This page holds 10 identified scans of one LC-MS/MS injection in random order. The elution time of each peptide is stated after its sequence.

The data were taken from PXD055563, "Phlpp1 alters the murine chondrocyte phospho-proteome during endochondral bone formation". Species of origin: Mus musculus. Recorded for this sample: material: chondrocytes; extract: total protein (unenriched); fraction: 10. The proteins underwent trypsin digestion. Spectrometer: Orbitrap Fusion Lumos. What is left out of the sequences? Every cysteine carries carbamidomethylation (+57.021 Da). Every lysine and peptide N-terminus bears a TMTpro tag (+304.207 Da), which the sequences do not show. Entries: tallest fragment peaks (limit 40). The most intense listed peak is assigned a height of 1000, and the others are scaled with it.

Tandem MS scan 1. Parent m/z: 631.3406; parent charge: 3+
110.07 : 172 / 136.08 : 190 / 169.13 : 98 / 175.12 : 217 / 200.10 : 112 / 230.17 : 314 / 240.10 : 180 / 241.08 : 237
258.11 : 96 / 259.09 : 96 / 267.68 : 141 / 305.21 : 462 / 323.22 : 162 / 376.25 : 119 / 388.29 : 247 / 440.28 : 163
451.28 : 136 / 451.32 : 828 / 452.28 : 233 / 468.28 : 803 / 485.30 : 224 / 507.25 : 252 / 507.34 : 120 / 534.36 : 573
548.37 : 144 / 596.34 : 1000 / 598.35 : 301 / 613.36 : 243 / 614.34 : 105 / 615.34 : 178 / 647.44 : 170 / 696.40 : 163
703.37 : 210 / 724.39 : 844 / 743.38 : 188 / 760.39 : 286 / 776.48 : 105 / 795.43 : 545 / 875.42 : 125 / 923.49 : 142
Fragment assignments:
* 451.32 = y(1)
* 598.35 = y(2)
* 468.28 = b(1)
* 596.34 = b(2)
* 724.39 = b(3)
* 795.43 = b(4)
* 923.49 = b(5)
* 534.36 = y(2)-CH4SO
* 647.44 = y(3)-CH4SO
* 776.48 = y(4)-CH4SO
* 440.28 = a(1)
* 696.40 = a(3)
* 200.10 = int. QA
* 240.10 = int. QE-H2O
* 241.08 = int. EE-H2O
* 258.11 = int. QE
* 259.09 = int. EE
* 136.08 = immonium Y
* 305.21 = intact tag
Candidate: YQQAQEEIM(ox)K
Probability correct: 99%
Next best: -
RT (min): 60.2

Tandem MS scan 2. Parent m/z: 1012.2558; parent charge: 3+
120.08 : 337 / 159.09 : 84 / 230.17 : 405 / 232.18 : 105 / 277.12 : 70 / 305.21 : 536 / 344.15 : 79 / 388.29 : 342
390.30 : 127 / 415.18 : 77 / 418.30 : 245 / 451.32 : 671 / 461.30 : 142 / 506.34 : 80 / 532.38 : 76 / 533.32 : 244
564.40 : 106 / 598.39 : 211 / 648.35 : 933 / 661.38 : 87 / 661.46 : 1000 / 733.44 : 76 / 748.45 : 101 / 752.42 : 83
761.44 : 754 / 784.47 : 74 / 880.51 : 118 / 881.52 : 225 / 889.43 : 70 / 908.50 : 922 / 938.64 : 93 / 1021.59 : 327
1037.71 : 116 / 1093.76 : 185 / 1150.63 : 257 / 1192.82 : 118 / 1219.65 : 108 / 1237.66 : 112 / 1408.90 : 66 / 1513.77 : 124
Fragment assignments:
* 451.32 = y(1)
* 564.40 = y(2)
* 661.46 = y(3)
* 1093.76 = y(4)
* 1192.82 = y(5)
* 1408.90 = y(7)
* 418.30 = b(1)
* 533.32 = b(2)
* 648.35 = b(3)
* 761.44 = b(4)
* 908.50 = b(5)
* 1021.59 = b(6)
* 1150.63 = b(7)
* 1237.66 = b(8)
* 1513.77 = b(10)
* 1219.65 = b(8)-H2O
* 390.30 = a(1)
* 733.44 = a(4)
* 880.51 = a(5)
* 277.12 = int. FE
* 344.15 = int. DDL
* 532.38 = int. VK
* 748.45 = int. TDVK
* 120.08 = immonium F
* 305.21 = intact tag
Candidate: LDDLFLESFEITDVKPLK
Probability correct: 99%
Next best: -
RT (min): 127.0

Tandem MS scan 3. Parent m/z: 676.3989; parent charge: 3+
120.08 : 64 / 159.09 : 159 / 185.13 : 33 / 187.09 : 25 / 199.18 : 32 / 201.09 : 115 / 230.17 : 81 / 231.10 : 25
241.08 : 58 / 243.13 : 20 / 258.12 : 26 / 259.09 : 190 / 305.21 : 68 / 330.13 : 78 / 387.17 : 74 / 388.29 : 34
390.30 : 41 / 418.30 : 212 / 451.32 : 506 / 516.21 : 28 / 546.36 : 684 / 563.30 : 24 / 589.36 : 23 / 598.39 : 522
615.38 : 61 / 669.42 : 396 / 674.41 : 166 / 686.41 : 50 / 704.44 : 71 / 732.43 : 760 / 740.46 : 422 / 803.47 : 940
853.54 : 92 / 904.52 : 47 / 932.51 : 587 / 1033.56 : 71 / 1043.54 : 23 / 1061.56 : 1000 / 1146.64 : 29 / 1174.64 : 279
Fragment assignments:
* 451.32 = y(1)
* 598.39 = y(2)
* 669.42 = y(3)
* 740.46 = y(4)
* 853.54 = y(5)
* 418.30 = b(1)
* 546.36 = b(2)
* 732.43 = b(3)
* 803.47 = b(4)
* 932.51 = b(5)
* 1061.56 = b(6)
* 1174.64 = b(7)
* 1043.54 = b(6)-H2O
* 390.30 = a(1)
* 704.44 = a(3)
* 904.52 = a(5)
* 1033.56 = a(6)
* 1146.64 = a(7)
* 185.13 = int. IA
* 201.09 = int. AE
* 231.10 = int. EE-CO
* 241.08 = int. EE-H2O
* 243.13 = int. EL
* 258.12 = int. WA
* 259.09 = int. EE
* 330.13 = int. AEE
* 387.17 = int. WAE
* 516.21 = int. WAEE
* 120.08 = immonium F
* 159.09 = immonium W
* 305.21 = intact tag
Candidate: IQWAEELIAAFK
Probability correct: 99%
Next best: -
RT (min): 133.0

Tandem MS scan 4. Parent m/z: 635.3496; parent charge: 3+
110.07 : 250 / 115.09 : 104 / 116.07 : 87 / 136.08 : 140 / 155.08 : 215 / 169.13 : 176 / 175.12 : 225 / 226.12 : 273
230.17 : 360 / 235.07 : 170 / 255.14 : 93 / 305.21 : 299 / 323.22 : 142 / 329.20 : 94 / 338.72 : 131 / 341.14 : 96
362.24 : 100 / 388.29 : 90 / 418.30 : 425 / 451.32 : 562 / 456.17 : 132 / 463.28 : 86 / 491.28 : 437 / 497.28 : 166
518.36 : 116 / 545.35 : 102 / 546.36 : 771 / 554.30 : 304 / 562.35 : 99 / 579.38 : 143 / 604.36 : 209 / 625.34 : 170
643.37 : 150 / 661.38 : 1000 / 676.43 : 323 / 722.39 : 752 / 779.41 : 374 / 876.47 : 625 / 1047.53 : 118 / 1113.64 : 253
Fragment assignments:
* 175.12 = y(1)
* 497.28 = y(5)
* 554.30 = y(6)
* 625.34 = y(7)
* 722.39 = y(8)
* 779.41 = y(9)
* 876.47 = y(10)
* 1047.53 = y(12)
* 362.24 = b(1)
* 491.28 = b(2)
* 604.36 = b(3)
* 661.38 = b(4)
* 255.14 = y(2)-NH3
* 643.37 = b(4)-H2O
* 463.28 = a(2)
* 155.08 = int. GP
* 226.12 = int. GPA
* 305.21 = intact tag
Candidate: GELGPVGNPGPAGPAGPR
Probability correct: 99%
Next best: -
RT (min): 64.1

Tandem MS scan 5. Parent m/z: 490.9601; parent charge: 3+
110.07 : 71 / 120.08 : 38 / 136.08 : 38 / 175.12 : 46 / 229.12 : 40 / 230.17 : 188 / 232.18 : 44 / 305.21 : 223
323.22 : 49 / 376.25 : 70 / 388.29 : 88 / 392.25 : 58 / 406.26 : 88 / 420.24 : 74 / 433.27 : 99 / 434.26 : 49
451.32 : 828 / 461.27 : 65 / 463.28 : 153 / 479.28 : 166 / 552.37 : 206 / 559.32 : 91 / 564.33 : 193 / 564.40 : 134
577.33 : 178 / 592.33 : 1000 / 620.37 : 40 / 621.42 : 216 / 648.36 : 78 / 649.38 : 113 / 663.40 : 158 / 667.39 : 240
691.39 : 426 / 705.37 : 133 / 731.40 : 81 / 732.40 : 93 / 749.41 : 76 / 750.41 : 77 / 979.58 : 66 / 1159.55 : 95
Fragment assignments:
* 451.32 = y(1)
* 552.37 = y(2)
* 667.39 = y(3)
* 406.26 = b(1)
* 463.28 = b(2)
* 592.33 = b(3)
* 691.39 = b(4)
* 649.38 = y(3)-H2O
* 564.33 = a(3)
* 663.40 = a(4)
* 229.12 = int. EV
* 305.21 = intact tag
Candidate: TGEVIDTK
Probability correct: 99%
Next best: -
Looks chimeric with: QGSATVGLK (3+, m/z 490.30): y(2) 564.40, b(3) 577.33, y(3) 621.42, b(4) 648.36, b(5) 749.41
RT (min): 57.8

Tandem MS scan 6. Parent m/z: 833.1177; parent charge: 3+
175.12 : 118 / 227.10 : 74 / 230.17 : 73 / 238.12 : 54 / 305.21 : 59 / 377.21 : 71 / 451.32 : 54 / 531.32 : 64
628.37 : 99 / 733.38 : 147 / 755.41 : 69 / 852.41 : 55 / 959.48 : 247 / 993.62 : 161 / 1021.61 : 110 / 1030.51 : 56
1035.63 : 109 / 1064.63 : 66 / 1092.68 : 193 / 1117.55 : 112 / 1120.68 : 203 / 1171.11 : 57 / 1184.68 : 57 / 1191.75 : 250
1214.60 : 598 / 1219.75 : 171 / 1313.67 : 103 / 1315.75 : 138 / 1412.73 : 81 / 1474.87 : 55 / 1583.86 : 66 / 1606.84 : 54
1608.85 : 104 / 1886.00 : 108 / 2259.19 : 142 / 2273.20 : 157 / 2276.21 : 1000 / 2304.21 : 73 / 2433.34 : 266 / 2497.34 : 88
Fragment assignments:
* 175.12 = y(1)
* 377.21 = y(3)
* 733.38 = y(6)
* 959.48 = y(8)
* 1030.51 = y(9)
* 1117.55 = y(10)
* 1214.60 = y(11)
* 1313.67 = y(12)
* 1412.73 = y(13)
* 1608.85 = y(15)
* 1184.68 = b(8)
* 1886.00 = y(18)-CH4SO
* 531.32 = b(2)-NH3
* 628.37 = b(3)-NH3
* 1021.61 = b(7)-CH4SO
* 1120.68 = b(8)-CH4SO
* 1219.75 = b(9)-CH4SO
* 1474.87 = b(12)-CH4SO
* 2497.34 = p
* 305.21 = intact tag
Candidate: SRPPM(ox)PVVVPSAPEVQETTR
Probability correct: 99%
Next best: -
RT (min): 65.7

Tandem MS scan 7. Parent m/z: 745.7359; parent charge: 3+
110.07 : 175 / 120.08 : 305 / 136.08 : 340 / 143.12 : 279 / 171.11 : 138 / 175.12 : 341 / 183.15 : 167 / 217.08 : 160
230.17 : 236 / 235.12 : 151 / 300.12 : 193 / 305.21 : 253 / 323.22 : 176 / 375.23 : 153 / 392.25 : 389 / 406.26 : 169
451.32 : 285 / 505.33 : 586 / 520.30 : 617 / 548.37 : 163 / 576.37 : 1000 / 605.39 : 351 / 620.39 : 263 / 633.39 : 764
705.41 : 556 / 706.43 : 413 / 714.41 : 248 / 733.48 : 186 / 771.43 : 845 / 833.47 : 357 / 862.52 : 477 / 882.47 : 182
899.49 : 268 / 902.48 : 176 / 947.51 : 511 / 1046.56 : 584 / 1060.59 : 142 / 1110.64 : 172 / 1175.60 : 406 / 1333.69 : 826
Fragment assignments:
* 175.12 = y(1)
* 375.23 = y(3)
* 714.41 = y(6)
* 771.43 = y(7)
* 899.49 = y(8)
* 1046.56 = y(9)
* 1175.60 = y(10)
* 392.25 = b(1)
* 505.33 = b(2)
* 576.37 = b(3)
* 705.41 = b(4)
* 833.47 = b(5)
* 947.51 = b(6)
* 1060.59 = b(7)
* 882.47 = y(8)-NH3
* 548.37 = a(3)
* 120.08 = immonium F
* 305.21 = intact tag
Candidate: SLAEQNLEFQGPLEISR
Probability correct: 99%
Next best: -
RT (min): 97.8

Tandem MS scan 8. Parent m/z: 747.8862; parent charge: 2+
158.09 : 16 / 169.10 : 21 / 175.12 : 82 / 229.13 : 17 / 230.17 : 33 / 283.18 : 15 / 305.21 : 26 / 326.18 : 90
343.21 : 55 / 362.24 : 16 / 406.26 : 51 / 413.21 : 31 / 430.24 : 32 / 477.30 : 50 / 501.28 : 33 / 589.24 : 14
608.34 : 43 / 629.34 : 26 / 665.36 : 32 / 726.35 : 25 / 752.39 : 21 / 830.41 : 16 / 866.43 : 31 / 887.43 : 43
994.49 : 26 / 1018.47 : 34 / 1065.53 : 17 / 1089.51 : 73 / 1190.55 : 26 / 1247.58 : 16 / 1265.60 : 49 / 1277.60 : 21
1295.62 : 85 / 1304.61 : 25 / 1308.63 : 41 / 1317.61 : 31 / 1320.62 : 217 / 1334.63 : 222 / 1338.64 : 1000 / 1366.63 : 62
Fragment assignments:
* 175.12 = y(1)
* 343.21 = y(3)
* 430.24 = y(4)
* 501.28 = y(5)
* 629.34 = y(6)
* 830.41 = y(8)
* 887.43 = y(9)
* 1018.47 = y(10)
* 1089.51 = y(11)
* 406.26 = b(1)
* 477.30 = b(2)
* 608.34 = b(3)
* 665.36 = b(4)
* 752.39 = b(5)
* 866.43 = b(6)
* 994.49 = b(7)
* 1065.53 = b(8)
* 158.09 = y(1)-NH3
* 229.13 = y(2)-NH3
* 326.18 = y(3)-NH3
* 413.21 = y(4)-NH3
* 726.35 = y(7)-NH3
* 305.21 = intact tag
Candidate: TAMGSNQASPAR
Probability correct: 99%
Next best: -
RT (min): 31.1

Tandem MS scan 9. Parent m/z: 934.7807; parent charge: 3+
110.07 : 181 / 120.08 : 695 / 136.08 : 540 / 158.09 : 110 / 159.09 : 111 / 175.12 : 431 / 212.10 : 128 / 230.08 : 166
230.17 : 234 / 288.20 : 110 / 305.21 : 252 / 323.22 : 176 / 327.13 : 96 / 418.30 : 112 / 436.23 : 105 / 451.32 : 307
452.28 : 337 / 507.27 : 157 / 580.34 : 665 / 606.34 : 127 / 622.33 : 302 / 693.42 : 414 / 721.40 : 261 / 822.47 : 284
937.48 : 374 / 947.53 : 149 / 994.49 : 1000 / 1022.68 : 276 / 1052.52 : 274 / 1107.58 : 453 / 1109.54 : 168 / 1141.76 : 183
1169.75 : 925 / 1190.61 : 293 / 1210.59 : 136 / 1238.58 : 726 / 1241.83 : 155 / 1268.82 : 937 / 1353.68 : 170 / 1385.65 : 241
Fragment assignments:
* 175.12 = y(1)
* 288.20 = y(2)
* 622.33 = y(5)
* 721.40 = y(6)
* 994.49 = y(9)
* 1107.58 = y(10)
* 452.28 = b(1)
* 580.34 = b(2)
* 693.42 = b(3)
* 822.47 = b(4)
* 1052.52 = b(6)
* 1109.54 = b(7)
* 1238.58 = b(8)
* 1385.65 = b(9)
* 158.09 = y(1)-NH3
* 1190.61 = y(11)-CH4SO
* 1353.68 = y(12)-CH4SO
* 1210.59 = a(8)
* 120.08 = immonium F
* 136.08 = immonium Y
* 305.21 = intact tag
Candidate: FQLEDDGEFYM(ox)IGSEVGNYLR
Probability correct: 99%
Next best: -
Looks chimeric with: KITAFVPNDGCLNFIEENDEVLVAGFGR (4+, m/z 933.99): y(4) 436.23, y(5) 507.27, y(6) 606.34, y(9) 947.53, b(4) 1022.68, b(5) 1169.75, b(6) 1268.82
RT (min): 119.2

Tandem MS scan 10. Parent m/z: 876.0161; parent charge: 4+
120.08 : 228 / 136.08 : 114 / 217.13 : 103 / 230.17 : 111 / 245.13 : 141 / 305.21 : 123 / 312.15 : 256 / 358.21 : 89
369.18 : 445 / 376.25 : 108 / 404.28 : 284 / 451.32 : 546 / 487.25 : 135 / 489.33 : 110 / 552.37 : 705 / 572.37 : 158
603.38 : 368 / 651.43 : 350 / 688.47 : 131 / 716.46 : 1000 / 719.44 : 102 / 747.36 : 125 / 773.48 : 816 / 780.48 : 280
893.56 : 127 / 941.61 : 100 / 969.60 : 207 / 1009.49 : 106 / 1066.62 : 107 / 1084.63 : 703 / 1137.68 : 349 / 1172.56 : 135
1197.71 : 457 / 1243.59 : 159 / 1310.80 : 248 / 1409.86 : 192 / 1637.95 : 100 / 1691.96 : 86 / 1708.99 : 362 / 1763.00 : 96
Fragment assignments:
* 451.32 = y(1)
* 552.37 = y(2)
* 651.43 = y(3)
* 780.48 = y(4)
* 893.56 = y(5)
* 1137.68 = y(7)
* 376.25 = b(1)
* 489.33 = b(2)
* 603.38 = b(4)
* 716.46 = b(5)
* 773.48 = b(6)
* 969.60 = b(8)
* 1084.63 = b(9)
* 1197.71 = b(10)
* 1310.80 = b(11)
* 1409.86 = b(12)
* 1637.95 = b(14)
* 1708.99 = b(15)
* 1066.62 = b(9)-H2O
* 1691.96 = b(15)-NH3
* 1763.00 = b(16)-NH3
* 688.47 = a(5)
* 941.61 = a(8)
* 217.13 = int. PF-CO
* 245.13 = int. PF
* 312.15 = int. PVD
* 358.21 = int. PFL
* 369.18 = int. GPVD
* 487.25 = int. PFLE
* 120.08 = immonium F
* 305.21 = intact tag
Candidate: ALGGIGPVDLLVNNAALVIMQPFLEVTK
Probability correct: 99%
Next best: -
RT (min): 134.8